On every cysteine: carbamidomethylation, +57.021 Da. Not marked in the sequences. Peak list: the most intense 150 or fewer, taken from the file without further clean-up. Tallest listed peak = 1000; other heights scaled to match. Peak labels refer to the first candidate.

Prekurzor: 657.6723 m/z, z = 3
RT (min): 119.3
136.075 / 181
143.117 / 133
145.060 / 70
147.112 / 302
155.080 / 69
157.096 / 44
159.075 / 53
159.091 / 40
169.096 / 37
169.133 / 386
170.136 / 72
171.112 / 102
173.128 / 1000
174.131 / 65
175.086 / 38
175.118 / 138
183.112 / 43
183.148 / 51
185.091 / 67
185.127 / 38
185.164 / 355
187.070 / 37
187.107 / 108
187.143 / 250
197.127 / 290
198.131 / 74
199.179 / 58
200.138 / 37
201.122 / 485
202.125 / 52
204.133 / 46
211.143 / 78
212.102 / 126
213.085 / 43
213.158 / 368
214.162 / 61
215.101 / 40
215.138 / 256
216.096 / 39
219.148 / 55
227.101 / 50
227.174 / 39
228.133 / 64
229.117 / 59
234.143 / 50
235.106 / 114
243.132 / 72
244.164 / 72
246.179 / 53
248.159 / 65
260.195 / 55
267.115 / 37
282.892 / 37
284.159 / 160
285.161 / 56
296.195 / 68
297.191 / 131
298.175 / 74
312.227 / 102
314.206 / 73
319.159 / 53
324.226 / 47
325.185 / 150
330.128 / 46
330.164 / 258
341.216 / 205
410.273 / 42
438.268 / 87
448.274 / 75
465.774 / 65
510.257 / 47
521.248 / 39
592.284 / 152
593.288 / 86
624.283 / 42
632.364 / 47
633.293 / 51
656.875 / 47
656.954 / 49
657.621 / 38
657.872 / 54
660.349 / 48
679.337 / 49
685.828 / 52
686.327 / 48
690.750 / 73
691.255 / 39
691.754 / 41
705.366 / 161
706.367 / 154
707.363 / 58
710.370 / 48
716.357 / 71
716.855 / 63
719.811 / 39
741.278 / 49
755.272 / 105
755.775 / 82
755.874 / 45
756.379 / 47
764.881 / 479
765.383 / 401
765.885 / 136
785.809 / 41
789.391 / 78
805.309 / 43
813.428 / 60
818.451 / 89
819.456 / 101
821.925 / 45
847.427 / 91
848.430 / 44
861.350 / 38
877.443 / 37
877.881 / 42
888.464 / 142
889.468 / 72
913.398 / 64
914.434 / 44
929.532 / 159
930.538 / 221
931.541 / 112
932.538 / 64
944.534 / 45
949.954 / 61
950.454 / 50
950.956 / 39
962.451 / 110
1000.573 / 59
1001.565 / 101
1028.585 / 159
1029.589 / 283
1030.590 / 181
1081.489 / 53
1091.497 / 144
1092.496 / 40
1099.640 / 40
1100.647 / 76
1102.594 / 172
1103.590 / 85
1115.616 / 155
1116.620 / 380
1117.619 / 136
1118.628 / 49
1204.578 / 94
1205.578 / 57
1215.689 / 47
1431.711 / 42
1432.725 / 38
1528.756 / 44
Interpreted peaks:
147.112	y1
173.128	a2
174.131	a2 M+1
183.112	b2-H2O
201.122	b2
202.125	b2 M+1
212.102	PGG internal
228.133	GGL internal
246.179	y2
325.185	LPGG internal
330.164	b3
341.216	GGLL internal
438.268	PGGLL internal
448.274	y4
679.337	y12-NH3++
710.370	y6
716.357	y13++
716.855	y13++ M+1
755.874	y14-H2O++
756.379	y14-H2O++ M+1
764.881	y14++
765.383	y14++ M+1
765.885	y14++ M+2
847.427	y7
848.430	y7 M+1
962.451	y8
1091.497	y9
1092.496	y9 M+1
1204.578	y10
1205.578	y10 M+1
1431.711	y13
1432.725	y13 M+1
1528.756	y14
Best match: TVELPGGLLEDHFDTTVK [99%]
Mods: none
Theoretical neutral mass: 1969.9997 Da
Mass error: -2.3 ppm
Matched intensity: 32%
Cleavages seen: 12 of 17
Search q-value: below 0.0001
Species: Sparus aurata
Observed mass: 1969.995 Da

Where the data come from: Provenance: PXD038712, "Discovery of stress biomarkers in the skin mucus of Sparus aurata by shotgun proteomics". This sample is of Sparus aurata origin. The sample: material: skin mucus; treatment: repeated net-handling. Digestion of the proteins employed trypsin. Acquisition was done on Q Exactive.